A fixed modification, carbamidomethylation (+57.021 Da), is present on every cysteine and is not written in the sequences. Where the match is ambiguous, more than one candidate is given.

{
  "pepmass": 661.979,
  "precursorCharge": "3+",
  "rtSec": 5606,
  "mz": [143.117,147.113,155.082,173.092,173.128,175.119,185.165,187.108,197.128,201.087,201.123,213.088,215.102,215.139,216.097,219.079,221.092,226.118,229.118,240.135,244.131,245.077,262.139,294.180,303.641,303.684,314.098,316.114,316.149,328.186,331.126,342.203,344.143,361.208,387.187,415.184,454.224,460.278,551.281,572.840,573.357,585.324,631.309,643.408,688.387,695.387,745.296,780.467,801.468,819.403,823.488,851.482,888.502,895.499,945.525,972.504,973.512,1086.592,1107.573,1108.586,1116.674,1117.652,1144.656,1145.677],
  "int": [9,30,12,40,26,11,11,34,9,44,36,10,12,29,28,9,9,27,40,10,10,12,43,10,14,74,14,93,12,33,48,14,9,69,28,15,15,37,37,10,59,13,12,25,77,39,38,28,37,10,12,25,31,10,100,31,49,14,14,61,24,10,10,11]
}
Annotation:
147.113: y1
262.139: y2
361.208: y3
460.278: y4
573.357: y5
688.387: y6
801.468: y7
888.502: y8
945.525: y9
1108.586: y10
201.087: b2
316.114: b3
415.184: b4
745.296: b7
244.131: y2-18
173.092: a2
387.187: a4
173.128: SI-28 internal
187.108: VS internal
201.123: SI internal
215.102: DV internal
216.097: SQ internal
221.092: YG internal
229.118: ID internal
245.077: ED internal
316.149: SID internal
328.186: DLV internal
331.126: SQD internal
342.203: IDL internal
344.143: EDV internal
Putative IDs:
1. AEDVSQDMYGSIDLVVDK, probability 99%
Chemical formula: C84H134N20O33S; Theoretical neutral mass: 1982.9143 Da; Cleavages seen: 14 of 17; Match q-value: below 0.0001; From protein: Ribosome hibernation promoting factor (raiA, A0AAX1K1E3); Position in protein: 67-84; Precursor neutral mass: 1982.915 Da; Residues the ladder does not order: A1-E2, S5-D7

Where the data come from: The origin of the sample is Streptococcus mutans serotype C. Recorded for this sample: material: cytoplasmic membrane; medium: Terleckyj defined medium; genotype: wild type. The protease used was trypsin. Which instrument? Q Exactive HF.